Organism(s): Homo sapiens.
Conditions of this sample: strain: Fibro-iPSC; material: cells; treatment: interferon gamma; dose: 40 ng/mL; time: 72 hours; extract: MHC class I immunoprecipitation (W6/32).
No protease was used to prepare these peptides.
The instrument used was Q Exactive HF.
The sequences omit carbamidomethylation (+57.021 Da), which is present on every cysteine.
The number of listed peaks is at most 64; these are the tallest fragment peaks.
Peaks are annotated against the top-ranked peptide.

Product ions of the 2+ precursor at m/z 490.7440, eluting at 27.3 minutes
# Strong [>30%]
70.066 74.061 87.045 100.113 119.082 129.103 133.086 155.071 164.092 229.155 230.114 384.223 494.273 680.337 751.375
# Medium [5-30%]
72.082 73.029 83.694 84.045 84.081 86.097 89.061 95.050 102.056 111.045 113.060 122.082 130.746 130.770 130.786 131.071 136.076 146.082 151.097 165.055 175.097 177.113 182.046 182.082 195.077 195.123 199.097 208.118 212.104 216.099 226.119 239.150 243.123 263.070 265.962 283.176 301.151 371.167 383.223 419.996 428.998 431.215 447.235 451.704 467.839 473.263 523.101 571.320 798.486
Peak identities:
- 72.082: imm V
- 74.061: a1+
- 84.045: imm E-H2O
- 102.056: imm E
- 136.076: imm Y
- 182.082: y1+
- 212.104: b2-H2O+
- 230.114: b2+
- 301.151: b3+
- 431.215: y8-H2O++
- 494.273: y4+
- 680.337: y6+
- 751.375: y7+
Ranking:
#1 TQAGEGRVY, near certain
Mods: none
Precursor mass error: +1.2 ppm
Matched intensity: 31%
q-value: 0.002
Organism: Homo sapiens
Observed mass: 979.473 Da
Order taken from the database: T1-Q2, G4-E5, G6-V8